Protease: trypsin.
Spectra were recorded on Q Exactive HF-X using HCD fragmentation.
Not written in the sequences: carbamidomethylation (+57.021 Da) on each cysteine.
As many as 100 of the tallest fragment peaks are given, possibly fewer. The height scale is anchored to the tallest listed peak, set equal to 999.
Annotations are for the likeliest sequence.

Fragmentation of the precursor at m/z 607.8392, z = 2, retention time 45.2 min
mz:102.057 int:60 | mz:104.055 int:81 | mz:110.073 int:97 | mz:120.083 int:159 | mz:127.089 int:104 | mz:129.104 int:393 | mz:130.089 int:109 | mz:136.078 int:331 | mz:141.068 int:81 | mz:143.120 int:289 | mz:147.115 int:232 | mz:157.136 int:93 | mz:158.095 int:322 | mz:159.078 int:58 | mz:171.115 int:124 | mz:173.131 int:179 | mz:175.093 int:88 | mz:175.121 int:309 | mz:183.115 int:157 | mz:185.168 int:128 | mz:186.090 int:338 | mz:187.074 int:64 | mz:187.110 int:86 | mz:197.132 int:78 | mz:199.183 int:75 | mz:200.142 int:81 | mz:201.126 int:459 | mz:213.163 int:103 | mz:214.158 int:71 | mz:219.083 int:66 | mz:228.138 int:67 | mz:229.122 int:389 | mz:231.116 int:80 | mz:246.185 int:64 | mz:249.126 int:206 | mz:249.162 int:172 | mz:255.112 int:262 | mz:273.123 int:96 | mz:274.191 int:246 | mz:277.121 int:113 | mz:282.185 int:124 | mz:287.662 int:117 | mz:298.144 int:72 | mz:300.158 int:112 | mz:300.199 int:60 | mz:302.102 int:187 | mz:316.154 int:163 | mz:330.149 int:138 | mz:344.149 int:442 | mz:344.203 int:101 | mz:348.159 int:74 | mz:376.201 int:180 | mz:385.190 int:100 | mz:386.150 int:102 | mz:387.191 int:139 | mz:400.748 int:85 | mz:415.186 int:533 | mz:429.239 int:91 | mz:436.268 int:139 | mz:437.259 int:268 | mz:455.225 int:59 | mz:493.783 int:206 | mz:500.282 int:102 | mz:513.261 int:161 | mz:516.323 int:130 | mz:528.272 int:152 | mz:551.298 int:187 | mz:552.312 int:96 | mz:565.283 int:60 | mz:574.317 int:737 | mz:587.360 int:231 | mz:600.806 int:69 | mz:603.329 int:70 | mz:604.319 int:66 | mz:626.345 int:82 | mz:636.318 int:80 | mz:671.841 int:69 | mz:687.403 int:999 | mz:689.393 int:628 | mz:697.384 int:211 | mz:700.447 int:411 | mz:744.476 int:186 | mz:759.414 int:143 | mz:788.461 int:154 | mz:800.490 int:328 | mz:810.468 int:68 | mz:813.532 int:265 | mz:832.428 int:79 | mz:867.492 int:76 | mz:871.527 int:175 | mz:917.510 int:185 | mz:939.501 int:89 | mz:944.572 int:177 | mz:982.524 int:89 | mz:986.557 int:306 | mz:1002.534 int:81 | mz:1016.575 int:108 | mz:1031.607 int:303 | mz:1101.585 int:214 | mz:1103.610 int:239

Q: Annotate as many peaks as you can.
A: 175.121: y1 +R, 274.191: y2 +V, 437.259: y3 +Y, 574.317: y4 +H, 687.403: y5 +I, 344.203: y5(2+), 800.490: y6 +I, 400.748: y6(2+), 871.527: y7 +A, 436.268: y7(2+), 986.557: y8 +D, 493.783: y8(2+), 1101.585: y9 +D, 551.298: y9(2+), 229.122: b2 +LD, 344.149: b3 +D, 415.186: b4 +A, 528.272: b5 +I, 158.095: y1-NH3, 201.126: a2, 316.154: a3, 387.191: a4, 500.282: a5, 300.158: internal-DAI, 302.102: internal-DDA, 110.073: immonium H, 136.078: immonium Y

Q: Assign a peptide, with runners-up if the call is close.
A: LDDAIIHYVR, 99%